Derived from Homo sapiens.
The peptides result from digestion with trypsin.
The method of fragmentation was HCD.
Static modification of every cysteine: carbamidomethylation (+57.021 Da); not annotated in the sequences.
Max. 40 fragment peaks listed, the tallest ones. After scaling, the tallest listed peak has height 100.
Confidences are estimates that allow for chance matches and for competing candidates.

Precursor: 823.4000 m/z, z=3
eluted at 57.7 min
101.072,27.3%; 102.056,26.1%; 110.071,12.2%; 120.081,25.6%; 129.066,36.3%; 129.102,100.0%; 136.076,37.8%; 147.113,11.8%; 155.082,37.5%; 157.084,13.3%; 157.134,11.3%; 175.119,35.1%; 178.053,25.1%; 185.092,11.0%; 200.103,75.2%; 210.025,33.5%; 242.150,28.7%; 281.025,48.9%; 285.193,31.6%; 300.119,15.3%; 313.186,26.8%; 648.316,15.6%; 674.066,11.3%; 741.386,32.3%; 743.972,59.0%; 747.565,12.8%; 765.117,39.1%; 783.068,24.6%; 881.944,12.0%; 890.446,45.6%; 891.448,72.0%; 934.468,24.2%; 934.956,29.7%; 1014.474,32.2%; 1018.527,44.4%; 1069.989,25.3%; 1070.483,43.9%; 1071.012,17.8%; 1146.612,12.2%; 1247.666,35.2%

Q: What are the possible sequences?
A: AGALQCSPSDAYTKKELIECAR - 0.99

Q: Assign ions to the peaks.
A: y1 at 175.119, y5 at 648.316, y7 at 890.446, y8 at 1018.527, y9 at 1146.612, y10 at 1247.666, y12++ at 741.386, y16++ at 934.468, y17++ at 1014.474, b2 at 129.066, b3 at 200.103, b4 at 313.186, y15-H2O++ at 881.944, y18-NH3++ at 1069.989, a2 at 101.072, a4 at 285.193, SP internal at 185.092, LQ internal at 242.150, PSD internal at 300.119, immonium E at 102.056, immonium Y at 136.076, y18-NH3++ isotope at 1070.483